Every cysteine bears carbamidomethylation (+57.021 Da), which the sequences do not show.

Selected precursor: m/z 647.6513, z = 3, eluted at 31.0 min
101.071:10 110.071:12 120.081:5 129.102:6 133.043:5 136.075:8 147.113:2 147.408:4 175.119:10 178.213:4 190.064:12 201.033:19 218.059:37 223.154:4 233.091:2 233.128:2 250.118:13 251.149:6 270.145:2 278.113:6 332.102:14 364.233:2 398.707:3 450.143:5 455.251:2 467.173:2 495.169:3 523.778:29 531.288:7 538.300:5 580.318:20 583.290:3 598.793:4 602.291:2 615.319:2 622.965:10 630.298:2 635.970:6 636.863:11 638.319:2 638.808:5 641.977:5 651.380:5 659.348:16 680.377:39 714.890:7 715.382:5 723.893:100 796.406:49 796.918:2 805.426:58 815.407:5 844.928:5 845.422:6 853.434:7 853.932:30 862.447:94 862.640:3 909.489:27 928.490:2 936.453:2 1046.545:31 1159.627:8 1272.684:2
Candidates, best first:
- GCNYSSLLHIHQNIER 0.99
Modified residues: only the fixed ones
Calculated monoisotopic mass: 1939.9323 Da
Precursor mass error: -0.1 ppm
Share of listed intensity explained: 85%
Marked peaks: 175.12 is y1, 531.29 is y4, 659.35 is y5, 796.41 is y6, 398.71 is y6++, 909.49 is y7, 455.25 is y7++, 1046.55 is y8, 523.78 is y8++, 1159.63 is y9, 580.32 is y9++, 636.86 is y10++, 680.38 is y11++, 723.89 is y12++, 805.43 is y13++, 862.45 is y14++, 218.06 is b2, 332.10 is b3, 495.17 is b4, 714.89 is y12-H2O++, 715.38 is y12-NH3++, 796.92 is y13-NH3++, 853.43 is y14-H2O++, 853.93 is y14-NH3++, 190.06 is a2, 467.17 is a4, 641.98 is p-NH3+++, 223.15 is LH-CO internal, 250.12 is NY-CO internal, 251.15 is LH internal, 278.11 is NY internal, 364.23 is LLH internal, 101.07 is Q immonium, 110.07 is H immonium, 133.04 is C(cam) immonium, 136.08 is Y immonium

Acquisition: Data were collected with HCD fragmentation on Orbitrap Fusion ETD. No biological sample was used; the peptides were synthesised.